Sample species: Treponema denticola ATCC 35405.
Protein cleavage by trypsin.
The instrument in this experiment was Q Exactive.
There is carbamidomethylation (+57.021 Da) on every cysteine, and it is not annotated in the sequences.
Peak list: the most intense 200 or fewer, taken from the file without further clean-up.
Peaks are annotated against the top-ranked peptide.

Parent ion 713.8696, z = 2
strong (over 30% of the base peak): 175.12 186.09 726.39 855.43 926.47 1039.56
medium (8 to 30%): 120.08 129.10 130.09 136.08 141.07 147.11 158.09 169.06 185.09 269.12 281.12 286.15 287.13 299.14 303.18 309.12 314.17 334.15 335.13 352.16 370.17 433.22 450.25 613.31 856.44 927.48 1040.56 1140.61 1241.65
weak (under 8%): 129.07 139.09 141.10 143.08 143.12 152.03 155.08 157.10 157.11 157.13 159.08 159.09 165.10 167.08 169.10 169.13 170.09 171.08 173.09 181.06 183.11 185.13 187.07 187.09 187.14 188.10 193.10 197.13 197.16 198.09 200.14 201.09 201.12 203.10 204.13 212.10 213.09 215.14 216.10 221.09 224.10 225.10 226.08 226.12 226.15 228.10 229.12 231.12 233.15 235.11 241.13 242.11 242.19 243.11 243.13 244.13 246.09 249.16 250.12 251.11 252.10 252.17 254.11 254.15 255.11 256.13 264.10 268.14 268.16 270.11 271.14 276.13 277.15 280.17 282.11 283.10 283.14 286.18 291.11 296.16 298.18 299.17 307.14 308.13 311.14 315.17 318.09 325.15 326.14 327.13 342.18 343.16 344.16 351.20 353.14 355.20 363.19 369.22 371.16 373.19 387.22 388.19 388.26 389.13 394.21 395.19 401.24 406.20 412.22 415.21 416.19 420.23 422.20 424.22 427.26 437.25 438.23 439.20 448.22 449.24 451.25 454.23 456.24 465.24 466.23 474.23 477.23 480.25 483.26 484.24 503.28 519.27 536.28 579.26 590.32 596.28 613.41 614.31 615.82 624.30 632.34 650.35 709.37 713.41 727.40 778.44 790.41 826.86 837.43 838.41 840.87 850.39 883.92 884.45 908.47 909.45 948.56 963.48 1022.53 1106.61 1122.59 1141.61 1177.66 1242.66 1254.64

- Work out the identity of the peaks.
  175.12  y1+
303.18  y2+
450.25  y3+
613.31  y4+
726.39  y5+
855.43  y6+
926.47  y7+
1039.56  y8+
1140.61  y9+
1241.65  y10+
186.09  b2+
287.13  b3+
388.19  b4+
157.11  y1-H2O+
286.15  y2-NH3+
433.22  y3-NH3+
596.28  y4-NH3+
709.37  y5-NH3+
837.43  y6-H2O+
838.41  y6-NH3+
908.47  y7-H2O+
909.45  y7-NH3+
1022.53  y8-NH3+
1122.59  y9-H2O+
169.06  b2-NH3+
269.12  b3-H2O+
270.11  b3-NH3+
370.17  b4-H2O+
371.16  b4-NH3+
483.26  b5-H2O+
484.24  b5-NH3+
158.09  a2+
157.13  int IA-CO
173.09  int AE-CO
185.09  int TT-H2O
185.13  int IA
187.14  int TI-CO
188.10  int NT-CO
197.13  int TI-H2O
198.09  int NT-H2O
201.09  int AE
203.10  int TT
215.14  int TI
216.10  int NT
243.13  int EI
249.16  int IY-CO
268.16  int TIA-H2O
276.13  int FQ
277.15  int IY
283.14  int YF-CO
286.18  int TIA
296.16  int IAE-H2O
311.14  int YF
314.17  int IAE
387.22  int TTIA
406.20  int EIY
424.22  int IYF
427.26  int IAEI
439.20  int YFQ
477.23  int AEIY
120.08  Imm-F
136.08  Imm-Y
187.09  b2+ iso1
451.25  y3+ iso1
614.31  y4+ iso1
727.40  y5+ iso1
856.44  y6+ iso1
927.48  y7+ iso1
1040.56  y8+ iso1
1141.61  y9+ iso1
1242.66  y10+ iso1

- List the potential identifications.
  ANTTIAEIYFQR - secure, 99%

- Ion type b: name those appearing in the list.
  b2, b3 and b4.

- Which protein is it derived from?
  TPR domain protein (TDE_2078, Q73KY9), residues 119 to 130.

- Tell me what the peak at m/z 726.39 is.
  Assignment for m/z 726.39: y5+, i.e. the last 5 residues (IYFQR), charge 1+.

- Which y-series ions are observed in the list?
  y1, y2, y3, y4, y5, y6, y7, y8, y9 and y10.